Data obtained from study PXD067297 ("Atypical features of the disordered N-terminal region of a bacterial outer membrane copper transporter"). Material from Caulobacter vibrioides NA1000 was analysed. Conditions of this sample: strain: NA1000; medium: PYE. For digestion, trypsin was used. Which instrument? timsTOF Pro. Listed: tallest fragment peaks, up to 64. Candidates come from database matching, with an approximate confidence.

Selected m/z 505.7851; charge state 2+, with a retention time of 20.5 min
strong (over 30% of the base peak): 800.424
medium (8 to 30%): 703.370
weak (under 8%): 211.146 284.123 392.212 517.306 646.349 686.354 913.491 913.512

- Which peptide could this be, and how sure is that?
  PLPGETQIR (0.99)

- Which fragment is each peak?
  y4: 517.306
y5: 646.349
y6: 703.370
y7: 800.424
y8: 913.512
b2: 211.146
y6-NH3: 686.354
int PGE: 284.123

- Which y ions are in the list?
  y4, y5, y6, y7 and y8.

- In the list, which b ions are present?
  b2.

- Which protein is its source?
  OAR protein (CCNA_00974, A0A0H3C6X0), residues 800 to 808.